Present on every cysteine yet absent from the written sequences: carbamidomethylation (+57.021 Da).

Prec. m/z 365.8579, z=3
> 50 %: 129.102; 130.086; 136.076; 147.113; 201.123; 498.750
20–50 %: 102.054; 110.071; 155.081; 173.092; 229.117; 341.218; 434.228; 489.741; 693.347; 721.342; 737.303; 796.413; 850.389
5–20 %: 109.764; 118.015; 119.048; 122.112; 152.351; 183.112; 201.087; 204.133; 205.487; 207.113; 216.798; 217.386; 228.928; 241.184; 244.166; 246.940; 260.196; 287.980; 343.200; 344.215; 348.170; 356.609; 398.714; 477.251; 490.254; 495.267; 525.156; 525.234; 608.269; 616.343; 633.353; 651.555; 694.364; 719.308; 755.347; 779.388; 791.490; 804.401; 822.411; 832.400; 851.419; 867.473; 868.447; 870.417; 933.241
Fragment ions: 147.113 y1 +K; 260.196 y2 +L; 477.251 y4 +CG; 633.353 y5 +R; 796.413 y6 +Y; 398.714 y6++; 434.228 y7++ +A; 498.750 y8++ +E; 229.117 b2 +VE; 129.102 y1-H2O; 130.086 y1-NH3; 779.388 y6-NH3; 489.741 y8-H2O++; 201.123 a2; 173.092 int. EA-CO; 201.087 int. EA; 102.054 imm E; 136.076 imm Y
Top hit: VEAYRCGLK - secure
Elemental formula: C47H78N14O14S; Protein's organism: Homo sapiens; Precursor neutral mass: 1094.552 Da

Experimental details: The sample was taken from Homo sapiens. Proteins were digested with trypsin. Which fragmentation method? HCD.